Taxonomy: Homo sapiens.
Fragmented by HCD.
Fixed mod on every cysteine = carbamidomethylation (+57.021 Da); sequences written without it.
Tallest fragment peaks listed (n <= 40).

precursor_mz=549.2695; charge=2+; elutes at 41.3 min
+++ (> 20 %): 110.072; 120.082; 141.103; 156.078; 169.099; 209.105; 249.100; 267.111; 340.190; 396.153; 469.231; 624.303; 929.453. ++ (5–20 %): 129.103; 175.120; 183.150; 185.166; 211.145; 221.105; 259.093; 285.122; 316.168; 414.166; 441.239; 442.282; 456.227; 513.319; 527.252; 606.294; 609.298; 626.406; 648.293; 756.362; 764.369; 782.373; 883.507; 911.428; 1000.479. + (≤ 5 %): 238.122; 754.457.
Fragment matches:
110.072 → imm. H
120.082 → imm. F
141.103 → a_2
156.078 → y_1
169.099 → b_2
183.150 → int. PL-CO
211.145 → int. PL
259.093 → int. EE
267.111 → y_2-H2O
285.122 → y_2
316.168 → b_3
340.190 → int. PLE
396.153 → y_3-H2O
414.166 → y_3
441.239 → int. TPLE
456.227 → b_5-H2O
469.231 → int. PLEE
527.252 → y_4
606.294 → y_5-H2O
624.303 → y_5
764.369 → y_7-H2O
782.373 → y_7
911.428 → y_8-H2O
1000.479 → y_9
Shortlist:
1) PAFGTPLEEH	near certain, 99%
Modified residues: none | Mass error: +5.0 ppm | Matched intensity: 80% | Bond coverage: 8 of 9 | From protein: Rho GTPase-activating protein 17 (ARHGAP17, Q68EM7) | Organism: Homo sapiens | Observed mass: 1096.524 Da | Stretches of unproven order: G4-T5